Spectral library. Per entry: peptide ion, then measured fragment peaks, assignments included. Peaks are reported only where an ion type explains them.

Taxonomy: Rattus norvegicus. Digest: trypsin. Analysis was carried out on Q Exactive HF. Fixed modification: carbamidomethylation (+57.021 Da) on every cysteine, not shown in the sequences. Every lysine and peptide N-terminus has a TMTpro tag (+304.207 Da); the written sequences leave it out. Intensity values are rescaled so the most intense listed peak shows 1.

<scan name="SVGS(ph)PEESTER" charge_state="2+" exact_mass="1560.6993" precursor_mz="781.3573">
<mz>112.087 158.092 175.119 304.161 305.213 364.250 392.245 405.208 463.320 491.314 492.241 548.336 603.275 617.357 621.283 829.365 830.353 843.453 847.378 916.399 941.435 972.497 973.420 1072.493 1561.702</mz>
<rel_int>0.04 0.04 0.29 0.05 0.06 0.02 0.15 0.04 0.02 0.12 0.24 0.06 0.03 0.55 0.17 0.08 0.04 0.06 1.00 0.03 0.03 0.08 0.09 0.06 0.48</rel_int>
<ann>"immonium R-NH3" "y1-NH3" "y1" "y2" "whole tag" "a1" "b1" "y3" "a2" "b2" "y4" "b3" "y5-H2O" "b4-H3PO4" "y5" "y7-H2O" "y7-NH3" "b6-H3PO4" "y7" "y8-H3PO4" "b6" "b7-H3PO4" "y9-H3PO4" "y10-H3PO4" "precursor"</ann>
</scan>
Posterior probability: 99%

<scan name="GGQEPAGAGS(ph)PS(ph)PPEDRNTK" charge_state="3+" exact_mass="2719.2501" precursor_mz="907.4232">
<mz>305.214 411.758 451.320 547.314 552.366 582.322 648.363 676.357 816.451 844.446 901.467 972.509 1029.529 1098.547 1242.674 1260.685 1362.598 1426.760</mz>
<rel_int>0.08 0.05 0.11 0.05 0.03 0.06 0.09 0.33 0.04 0.08 0.05 0.06 0.05 0.30 0.08 1.00 0.06 0.38</rel_int>
<ann>"whole tag" "y4^2+" "y1" "b3" "y2" "y7^2+" "a4" "b4" "a6" "b6" "b7" "b8" "b9" "b10-H3PO4" "y8-H2O" "y8" "b12-H3PO4" "y10-H3PO4"</ann>
</scan>
Posterior probability: 99%

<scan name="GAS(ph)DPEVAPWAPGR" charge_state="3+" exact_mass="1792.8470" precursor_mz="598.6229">
<mz>141.102 155.081 158.092 159.091 169.097 175.119 199.107 227.102 256.144 284.139 305.214 312.166 326.171 329.193 355.176 362.235 383.203 400.230 426.213 433.272 502.293 586.308 617.320 666.334 683.361 714.373 715.297 754.398 843.415 853.466 941.392 942.484 982.511 1013.521</mz>
<rel_int>0.03 0.02 0.01 0.04 0.02 0.07 0.04 0.17 0.07 0.10 0.01 0.12 0.03 0.17 0.07 0.03 0.03 0.18 0.02 0.03 0.03 0.22 0.89 0.03 1.00 0.15 0.20 0.26 0.43 0.12 0.15 0.05 0.03 0.04</rel_int>
<ann>"internal AP-CO" "internal PG" "y1-NH3" "immonium W" "internal AP" "y1" "internal PE-CO" "internal PE" "internal PW-CO" "internal PW" "whole tag" "y3-NH3" "internal PEV" "y3" "internal APW" "b1" "y4-NH3" "y4" "internal APWA" "b2" "b3-H3PO4" "y5" "b4-H3PO4" "y6-NH3" "y6" "b5-H3PO4" "b4" "y7" "b6-H3PO4" "y8" "b6" "b7-H3PO4" "y9" "b8-H3PO4"</ann>
</scan>
Posterior probability: 99%